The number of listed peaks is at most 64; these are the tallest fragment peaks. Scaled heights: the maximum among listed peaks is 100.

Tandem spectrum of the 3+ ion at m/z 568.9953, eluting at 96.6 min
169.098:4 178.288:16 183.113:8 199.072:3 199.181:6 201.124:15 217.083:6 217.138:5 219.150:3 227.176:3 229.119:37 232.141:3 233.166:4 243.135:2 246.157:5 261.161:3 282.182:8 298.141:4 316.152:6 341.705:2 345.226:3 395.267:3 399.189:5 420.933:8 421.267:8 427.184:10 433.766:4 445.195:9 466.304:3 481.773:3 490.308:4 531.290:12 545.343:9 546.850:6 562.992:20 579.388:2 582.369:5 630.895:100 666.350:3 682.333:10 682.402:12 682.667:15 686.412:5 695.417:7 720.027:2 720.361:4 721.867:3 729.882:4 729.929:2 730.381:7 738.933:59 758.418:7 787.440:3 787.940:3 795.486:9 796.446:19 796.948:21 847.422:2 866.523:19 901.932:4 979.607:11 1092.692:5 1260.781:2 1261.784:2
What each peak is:
m/z 232.14: y2 +GR
m/z 345.23: y3 +L
m/z 545.34: y5 +SL
m/z 682.40: y6 +H
m/z 341.71: y6++
m/z 795.49: y7 +L
m/z 866.52: y8 +A
m/z 433.77: y8++
m/z 979.61: y9 +I
m/z 490.31: y9++
m/z 1092.69: y10 +L
m/z 546.85: y10++
m/z 582.37: y11++ +A
m/z 1260.78: y12 +P
m/z 630.90: y12++
m/z 695.42: y13++ +E
m/z 738.93: y14++ +S
m/z 796.45: y15++ +D
m/z 229.12: b2 +LD
m/z 316.15: b3 +S
m/z 445.20: b4 +E
m/z 686.41: y13-H2O++
m/z 729.93: y14-H2O++
m/z 787.44: y15-H2O++
m/z 787.94: y15-NH3++
m/z 298.14: b3-H2O
m/z 427.18: b4-H2O
m/z 201.12: a2
m/z 562.99: p-H2O+++
m/z 169.10: internal PA
m/z 199.07: internal SE-H2O
m/z 199.18: internal LI-CO
m/z 217.08: internal SE
m/z 227.18: internal LI
m/z 282.18: internal PAL
m/z 395.27: internal PALI
m/z 466.30: internal PALIA
m/z 579.39: internal PALIAL
m/z 796.95: y15++ iso1
m/z 1261.78: y12 iso1
Proposed sequence: LDSEPALIALHSLLGR, confident, 99%
Mods: none | Molecular formula: C76H129N21O23 | Theoretical neutral mass: 1703.9570 Da | Error: +4.1 ppm | Intensity explained: 76% | Protein match: Ribosomal RNA large subunit methyltransferase K/L (rlmL, Q8XDB2) | Order not fixed by the main ion series: S12-L13, G15-R16

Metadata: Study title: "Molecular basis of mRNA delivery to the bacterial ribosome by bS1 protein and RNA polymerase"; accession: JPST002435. The sample under study is from Escherichia coli. Conditions of this sample: fraction: peptide SEC fraction 10. The sample was digested using trypsin. Spectra were acquired by HCD fragmentation; the instrument was Orbitrap Fusion Lumos.